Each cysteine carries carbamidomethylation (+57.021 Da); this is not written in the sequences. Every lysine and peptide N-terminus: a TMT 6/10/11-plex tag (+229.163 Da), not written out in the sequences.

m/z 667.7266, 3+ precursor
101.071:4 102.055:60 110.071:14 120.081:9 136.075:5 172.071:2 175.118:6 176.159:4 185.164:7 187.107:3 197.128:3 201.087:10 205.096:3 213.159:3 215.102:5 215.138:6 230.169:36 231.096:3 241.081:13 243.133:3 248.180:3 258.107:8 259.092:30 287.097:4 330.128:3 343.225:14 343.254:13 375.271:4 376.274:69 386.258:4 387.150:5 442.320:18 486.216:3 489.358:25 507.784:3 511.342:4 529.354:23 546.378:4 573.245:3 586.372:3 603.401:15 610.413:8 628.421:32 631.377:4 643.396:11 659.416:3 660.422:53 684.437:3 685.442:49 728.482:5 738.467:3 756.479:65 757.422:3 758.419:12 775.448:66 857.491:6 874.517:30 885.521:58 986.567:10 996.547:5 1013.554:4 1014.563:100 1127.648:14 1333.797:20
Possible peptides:
1. LVSVGAEEIVDGNLK: secure, 99%
Monoisotopic mass: 2000.1560 Da
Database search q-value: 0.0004
Source protein: Alpha actinin (NEMVEDRAFT_v1g206855, A7S4X0)
Peak annotations:
imm. E	102.06
internal GN	172.07
internal IV-CO	185.16
internal VS	187.11
internal AE	201.09
internal IV	213.16
internal VD	215.10
internal EI-CO	215.14
intact tag	230.17
internal EE-CO	231.10
internal EE-H2O	241.08
internal EI	243.13
internal GAE	258.11
internal EE	259.09
internal DGN	287.10
internal AEE	330.13
b1+	343.25
y1+	376.27
internal GAEE	387.15
b2+	442.32
y2+	489.36
b3-H2O+	511.34
b3+	529.35
y3-NH3+	586.37
y3+	603.40
b4-H2O+	610.41
b4+	628.42
y4-NH3+	643.40
y4+	660.42
b5+	685.44
a6+	728.48
b6-H2O+	738.47
b6+	756.48
y5-NH3+	758.42
y5+	775.45
y6-NH3+	857.49
y6+	874.52
b7+	885.52
a8+	986.57
b8-H2O+	996.55
b8+	1014.56
b9+	1127.65

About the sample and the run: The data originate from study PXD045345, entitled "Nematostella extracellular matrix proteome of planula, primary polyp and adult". The sample analysed here came from Nematostella vectensis. Recorded for this sample: material: decellularized mesoglea (extracellular matrix). The sample was digested using trypsin. Acquired on Q Exactive.